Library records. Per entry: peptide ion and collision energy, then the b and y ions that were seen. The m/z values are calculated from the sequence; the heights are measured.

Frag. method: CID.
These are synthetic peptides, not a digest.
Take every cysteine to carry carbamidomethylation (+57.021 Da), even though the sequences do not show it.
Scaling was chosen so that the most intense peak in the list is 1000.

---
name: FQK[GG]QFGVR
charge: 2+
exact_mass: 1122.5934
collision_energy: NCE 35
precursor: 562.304
peak_mz: [175.119,239.642,274.187,276.134,331.209,424.741,478.277,488.770,518.272,606.336,646.331,793.399,848.474,850.421,949.489,976.532]
i: [110,20,50,310,290,220,370,110,360,490,90,100,1000,30,170,110]
assignment: ["y1+","y4++","y2+","b2+","y3+","y6++","y4+","y7++","b3+","y5+","b4+","b5+","y6+","b6+","b7+","y7+"]

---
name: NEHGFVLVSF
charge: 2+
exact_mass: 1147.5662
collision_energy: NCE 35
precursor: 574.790
peak_mz: [166.086,253.118,352.187,381.152,399.201,448.735,465.271,492.251,564.339,585.242,684.310,797.394,896.462,983.495]
i: [60,640,100,60,20,130,90,380,40,30,150,260,1000,130]
assignment: ["y1+","y2+","y3+","b3+","b7++","b8++","y4+","b9++","y5+","b5+","b6+","b7+","b8+","b9+"]

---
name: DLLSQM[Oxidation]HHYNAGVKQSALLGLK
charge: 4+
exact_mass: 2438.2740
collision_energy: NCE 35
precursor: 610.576
peak_mz: [229.118,317.218,342.202,415.261,430.302,479.308,533.639,543.386,557.293,571.258,579.325,580.283,592.872,628.280,649.893,663.798,670.667,692.309,700.034,701.456,704.328,708.362,727.369,737.728,741.843,765.063,799.954,805.891,829.514,841.387]
i: [60,10,10,10,20,10,20,20,10,30,20,20,50,30,30,10,50,40,660,70,20,20,20,1000,80,20,20,60,30,10]
assignment: ["b2+","y3+","b3+","y8++","y4+","y9++","y15+++","y5+","b5+","b9++","y16+++","b15+++","y12++","b10++","y13++","b11++","b18+++","b12++","y19+++","y7+","b6+","b19+++","b20+++","y20+++","b13++","b21+++","y15++","b14++","y8+","b7+"]

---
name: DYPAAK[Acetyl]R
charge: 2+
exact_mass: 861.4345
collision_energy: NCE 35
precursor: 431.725
peak_mz: [279.098,292.679,345.224,374.211,376.150,416.262,487.299,584.352]
i: [200,1000,10,10,20,40,60,480]
assignment: ["b2+","y5++","y2+","y6++","b3+","y3+","y4+","y5+"]

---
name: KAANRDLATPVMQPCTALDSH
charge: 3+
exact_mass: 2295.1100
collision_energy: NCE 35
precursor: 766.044
peak_mz: [243.109,328.677,358.136,385.219,420.738,450.698,471.220,514.727,519.788,541.320,542.257,569.322,580.247,634.843,643.305,656.347,678.308,698.872,728.832,747.398,769.432,803.335,820.892,827.414,840.469,877.937,900.388,913.456,941.516,969.998,1013.478,1027.511,1028.447,1048.996,1071.028,1084.515,1137.637,1159.487,1258.555,1268.678,1355.608,1396.737]
i: [40,20,30,10,20,140,150,20,40,20,60,170,30,290,140,60,350,550,80,40,20,40,20,30,90,20,1000,40,230,70,50,260,200,50,150,110,80,130,20,60,60,60]
assignment: ["y2+","b6++","y3+","b4+","b8++","y8++","y4+","y9++","b10++","b5+","y5+","b11++","y10++","b12++","y6+","b6+","y12++","b13++","y13++","b14++","b7+","y7+","y15++","b15++","b8+","b16++","y8+","b17++","b9+","b18++","y18++","b19++","y9+","y19++","b20++","y20++","b11+","y10+","y11+","b12+","y12+","b13+"]

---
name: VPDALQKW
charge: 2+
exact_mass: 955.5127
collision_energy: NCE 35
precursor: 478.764
peak_mz: [197.128,205.097,312.155,333.192,383.193,429.229,461.251,496.277,574.335,624.335,645.372,752.430,760.399,857.452]
i: [30,60,30,40,20,1000,60,20,40,50,50,120,120,80]
assignment: ["b2+","y1+","b3+","y2+","b4+","y7++","y3+","b5+","y4+","b6+","y5+","b7+","y6+","y7+"]

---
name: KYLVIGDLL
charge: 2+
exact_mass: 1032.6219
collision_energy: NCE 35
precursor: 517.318
peak_mz: [245.186,292.166,360.213,395.229,405.250,417.234,451.771,504.318,530.318,617.402,629.387,674.424,742.471,789.451,902.535]
i: [160,30,20,70,170,410,320,700,540,1000,200,50,50,400,790]
assignment: ["y2+","b2+","y3+","b7++","b3+","y4+","b8++","b4+","y5+","b5+","y6+","b6+","y7+","b7+","b8+"]

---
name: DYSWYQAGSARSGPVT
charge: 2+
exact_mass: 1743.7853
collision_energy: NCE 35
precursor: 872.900
peak_mz: [279.098,316.187,366.130,373.208,460.240,552.209,597.299,616.341,686.799,687.378,690.339,715.272,733.855,763.837,774.410,813.371,815.386,831.432,843.331,902.469,914.368,971.389,1030.528,1058.421,1129.458,1193.591,1285.560,1372.592,1379.670,1429.613,1466.702]
i: [10,50,30,50,110,40,40,490,20,320,190,180,290,90,240,1000,60,680,150,510,280,120,430,140,140,380,390,140,30,190,20]
assignment: ["b2+","y3+","b3+","y4+","y5+","b4+","y12++","y6+","b12++","y7+","y13++","b5+","y14++","b14++","y8+","b15++","y15++","y9+","b6+","y10+","b7+","b8+","y11+","b9+","b10+","y12+","b11+","b12+","y13+","b13+","y14+"]

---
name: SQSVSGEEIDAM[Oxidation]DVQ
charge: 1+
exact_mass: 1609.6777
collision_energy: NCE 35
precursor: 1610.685
peak_mz: [508.207,579.244,675.294,694.271,804.337,807.355,917.421,936.398,1032.448,1065.440,1103.485,1122.462,1209.494,1250.521,1308.562,1365.547,1395.594,1464.616]
i: [20,20,20,40,60,90,200,90,310,30,130,170,300,200,60,440,310,1000]
assignment: ["y4+","y5+","b7+","y6+","b8+","y7+","b9+","y8+","b10+","y9+","b11+","y10+","y11+","b12+","y12+","b13+","y13+","b14+"]

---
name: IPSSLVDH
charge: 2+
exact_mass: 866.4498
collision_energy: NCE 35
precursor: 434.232
peak_mz: [156.077,211.144,271.104,329.164,370.172,377.690,385.208,483.256,498.292,570.288,657.320,712.388,754.373]
i: [20,80,10,10,30,1000,20,30,10,30,200,40,150]
assignment: ["y1+","b2+","y2+","y6++","y3+","y7++","b4+","y4+","b5+","y5+","y6+","b7+","y7+"]

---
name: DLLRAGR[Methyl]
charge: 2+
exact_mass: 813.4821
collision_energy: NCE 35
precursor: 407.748
peak_mz: [189.135,229.118,237.151,246.156,285.174,293.693,317.193,342.202,350.235,498.303,569.341,626.362]
i: [20,50,10,20,20,30,70,40,1000,20,80,20]
assignment: ["y1+","b2+","y4++","y2+","b5++","y5++","y3+","b3+","y6++","b4+","b5+","b6+"]